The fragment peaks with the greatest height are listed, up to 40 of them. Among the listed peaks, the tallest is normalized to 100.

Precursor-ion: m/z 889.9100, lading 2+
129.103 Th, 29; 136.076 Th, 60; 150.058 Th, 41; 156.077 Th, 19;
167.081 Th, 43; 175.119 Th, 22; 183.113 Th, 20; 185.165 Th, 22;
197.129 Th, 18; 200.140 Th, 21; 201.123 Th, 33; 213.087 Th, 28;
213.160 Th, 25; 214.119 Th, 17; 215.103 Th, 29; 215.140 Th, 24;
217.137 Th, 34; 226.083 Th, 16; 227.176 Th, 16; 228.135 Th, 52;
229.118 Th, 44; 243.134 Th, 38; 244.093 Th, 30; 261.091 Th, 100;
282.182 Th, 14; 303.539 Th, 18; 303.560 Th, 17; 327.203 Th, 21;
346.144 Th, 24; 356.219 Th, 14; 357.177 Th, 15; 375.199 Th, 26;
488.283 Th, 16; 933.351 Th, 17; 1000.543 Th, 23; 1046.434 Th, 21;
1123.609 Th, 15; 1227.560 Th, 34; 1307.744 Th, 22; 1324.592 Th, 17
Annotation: y1 150.058; b2 215.103; y2-18 261.091; b3 346.144; internal ELL 356.219; b8 933.351; b9 1046.434
Best candidate: VDMVDDEELLELVEM
Reliability: fairly confident
Competing matches: none close
PTMs: none
Chemical formula: C75H123N15O30S2
Explained intensity: 22%
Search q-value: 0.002
Species: Staphylococcus aureus
Stretches of unproven order: V1-D2, V4-E8, L10-E14

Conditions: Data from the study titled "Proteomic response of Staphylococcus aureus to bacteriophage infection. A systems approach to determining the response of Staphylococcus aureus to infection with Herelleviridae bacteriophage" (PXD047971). The material is from Staphylococcus aureus. Proteolysis was carried out with trypsin. These spectra were measured on Q Exactive HF.